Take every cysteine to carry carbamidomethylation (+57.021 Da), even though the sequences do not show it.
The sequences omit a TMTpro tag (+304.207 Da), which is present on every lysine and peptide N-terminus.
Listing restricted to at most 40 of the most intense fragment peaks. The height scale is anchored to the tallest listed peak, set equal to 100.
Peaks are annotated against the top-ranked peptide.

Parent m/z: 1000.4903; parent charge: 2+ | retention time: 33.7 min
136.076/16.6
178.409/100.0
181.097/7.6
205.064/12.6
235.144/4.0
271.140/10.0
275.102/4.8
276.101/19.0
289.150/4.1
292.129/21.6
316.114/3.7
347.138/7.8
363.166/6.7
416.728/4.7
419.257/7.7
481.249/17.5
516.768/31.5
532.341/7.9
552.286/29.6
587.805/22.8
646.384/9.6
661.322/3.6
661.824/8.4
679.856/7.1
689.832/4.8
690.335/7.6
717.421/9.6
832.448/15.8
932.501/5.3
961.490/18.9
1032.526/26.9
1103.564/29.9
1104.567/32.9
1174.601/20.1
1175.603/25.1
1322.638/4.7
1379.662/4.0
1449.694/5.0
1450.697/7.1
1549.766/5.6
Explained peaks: 289.15 y3 +QAA, 419.26 b1 +N, 532.34 b2 +I, 646.38 b3 +N, 717.42 b4 +A, 832.45 b5 +D, 961.49 b6 +E, 1032.53 b7 +A, 1103.56 b8 +A, 1174.60 b9 +A, 1449.69 b12 +M[Oxidation]GA, 271.14 y3-H2O, 276.10 internal-AM[Oxidation]G, 316.11 internal-ADE, 347.14 internal-AAM[Oxidation]G, 363.17 internal-YQA, 136.08 imm. Y, 1104.57 b8 iso1, 1175.60 b9 iso1, 1450.70 b12 iso1
Ranked matches:
  NINADEAAAM[Oxidation]GAVYQAA (confidence 99%)
Modifications: oxidation on M10; Elemental formula: C78[13C]7H135N21[15N]2O30S; Theoretical neutral mass: 1998.9641 Da; Precursor mass error: +1.0 ppm; Bond coverage: 11 of 16; Protein: Hypoxia up-regulated protein 1 (HYOU1, Q9Y4L1); Position in protein: 408-424; Species: Homo sapiens; Stretches of unproven order: M10-A12, V13-Y14, Q15-A17

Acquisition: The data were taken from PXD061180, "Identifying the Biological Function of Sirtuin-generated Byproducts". The origin of the sample is Homo sapiens. Conditions of this sample: strain: HCT116; material: cell lysate; extract: soluble fraction after 48-58 °C heat gradient; multiplexed treatments: water control, O-acetyl-ADP-ribose, ADP-ribose, nicotinamide, NAD, AMP (1 mM each). Proteins were digested with trypsin. Acquired on Orbitrap Fusion Lumos with HCD.